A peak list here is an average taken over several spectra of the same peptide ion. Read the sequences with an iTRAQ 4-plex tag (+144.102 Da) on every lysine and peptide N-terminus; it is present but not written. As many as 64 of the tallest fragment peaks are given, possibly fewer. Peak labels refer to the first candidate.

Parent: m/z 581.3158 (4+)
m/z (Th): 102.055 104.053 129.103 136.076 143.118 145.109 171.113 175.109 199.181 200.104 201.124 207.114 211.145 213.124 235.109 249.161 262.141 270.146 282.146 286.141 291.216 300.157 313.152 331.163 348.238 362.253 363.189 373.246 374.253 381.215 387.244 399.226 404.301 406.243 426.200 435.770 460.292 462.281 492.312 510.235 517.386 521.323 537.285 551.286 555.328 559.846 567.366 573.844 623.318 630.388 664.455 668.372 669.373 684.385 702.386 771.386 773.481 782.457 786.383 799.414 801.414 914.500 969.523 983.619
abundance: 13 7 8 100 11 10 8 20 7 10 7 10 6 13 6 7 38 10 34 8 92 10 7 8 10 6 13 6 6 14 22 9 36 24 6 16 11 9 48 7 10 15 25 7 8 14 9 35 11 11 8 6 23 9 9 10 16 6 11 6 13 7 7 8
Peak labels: 291.216 is y(1), 406.243 is y(2), 537.285 is y(3), 771.386 is y(5), 773.481 is b(4), 387.244 is b(4)^2, 435.770 is b(5)^2, 983.619 is b(6), 492.312 is b(6)^2, 573.844 is b(7)^2, 630.388 is b(8)^2, 207.114 is internal SF-CO, 211.145 is internal IP, 235.109 is internal SF, 102.055 is imm E, 104.053 is imm M, 136.076 is imm Y, 145.109 is intact tag
Rank 1: KENIPLYLYESFMDK
Conf.: 0.99
Molecular formula: C100[13C]9H168N21[15N]3O29S; Calculated monoisotopic mass: 2321.2343 Da; Matched intensity: 47%; Residues whose order the peaks leave open: K1-I4, Y9-E10, S11-F12

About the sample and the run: The sample is from Plasmodium falciparum. The data were collected using HCD fragmentation.